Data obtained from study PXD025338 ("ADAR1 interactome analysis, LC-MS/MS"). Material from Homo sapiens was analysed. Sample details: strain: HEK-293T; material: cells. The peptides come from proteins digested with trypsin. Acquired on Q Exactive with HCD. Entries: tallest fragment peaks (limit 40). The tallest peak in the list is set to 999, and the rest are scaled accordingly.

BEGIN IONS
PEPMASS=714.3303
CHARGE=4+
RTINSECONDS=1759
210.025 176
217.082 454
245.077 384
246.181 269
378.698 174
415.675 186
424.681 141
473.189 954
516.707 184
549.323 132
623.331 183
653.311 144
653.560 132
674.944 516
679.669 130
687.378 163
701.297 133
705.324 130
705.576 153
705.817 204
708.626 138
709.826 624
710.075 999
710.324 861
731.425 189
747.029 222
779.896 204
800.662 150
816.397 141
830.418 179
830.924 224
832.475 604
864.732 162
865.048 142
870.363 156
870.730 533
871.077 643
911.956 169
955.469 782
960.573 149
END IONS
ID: DEYERHN[+0.9840]SYTC[+57.0215]EATHKTSTSPIVK
Match confidence: probable
Also possible: -
PTMs: deamidation on N7 and carbamidomethylation on C11; Elemental formula: C120H184N34O45S; Theoretical neutral mass: 2853.2876 Da; Matched intensity: 76%; Bonds covered: 12 of 23; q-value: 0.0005; Stretches of unproven order: D1-E2, E4-H6, C11-T14, S18-I22, V23-K24
What each peak is: y2 +VK (246.18), y7 (731.43), y8 +T (832.48), y9 +K (960.57), y10(2+) +H (549.32), y14(2+) (779.90), y15(2+) +T (830.42), y16(2+) +Y (911.96), y17(2+) +S (955.47), y21(3+) (816.40), y22(3+) +Y (870.73), y22(4+) (653.31), b2 +DE (245.08), b6(2+) (415.68), b7(2+) +N[+0.9840] (473.19), b8(2+) +S (516.71), b16(3+) (674.94), b17(3+) +T (708.63), b22(3+) (870.36), a2 (217.08), p-18(4+) (709.83), p-17(4+) (710.08), y22(4+)+i (653.56), p-17(4+)+i (710.32), y15(2+)+i (830.92)